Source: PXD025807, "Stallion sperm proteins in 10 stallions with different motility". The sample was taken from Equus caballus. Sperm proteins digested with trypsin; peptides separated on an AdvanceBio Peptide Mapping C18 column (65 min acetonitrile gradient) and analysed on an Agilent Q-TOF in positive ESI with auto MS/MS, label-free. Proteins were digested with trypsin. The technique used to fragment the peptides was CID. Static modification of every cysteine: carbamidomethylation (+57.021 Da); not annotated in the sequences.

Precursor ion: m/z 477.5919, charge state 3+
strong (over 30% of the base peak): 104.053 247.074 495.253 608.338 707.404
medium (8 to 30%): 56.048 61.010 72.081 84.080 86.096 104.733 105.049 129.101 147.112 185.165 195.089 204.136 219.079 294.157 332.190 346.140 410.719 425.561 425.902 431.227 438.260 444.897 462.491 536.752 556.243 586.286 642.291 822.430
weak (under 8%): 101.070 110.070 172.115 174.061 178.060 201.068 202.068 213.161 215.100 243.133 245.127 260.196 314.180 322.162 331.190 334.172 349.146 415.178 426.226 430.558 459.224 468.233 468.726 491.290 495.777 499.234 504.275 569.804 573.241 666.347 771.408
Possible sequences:
1) VGHFDTLSKGELK, probability 90%
PTMs: none
Elemental formula: C64H103N17O20
Intensity explained: 19%
Bond coverage: 8 of 12
Protein: Protein S100 (S100A12, F6Z230)
Residues: 22-34
Observed mass: 1429.754 Da
Identified fragments:
- immonium V, 72.081
- immonium K-17, 84.080
- immonium L/I, 86.096
- immonium H, 110.070
- a2, 129.101
- y1, 147.112
- y2, 260.196
- b3, 294.157
- y6^2, 331.190
- y11^3, 425.561
- y8^2, 438.260
- y9^2, 495.777
- b5, 556.243
- b11^2, 586.286
- y12^2, 666.347
Likely co-fragmented peptide: MDVLYQGK (2+), giving b2 247.074, y3 332.190, b3 346.140, b4 459.224, y4 495.253, y5 608.338, y6 707.404, y7 822.430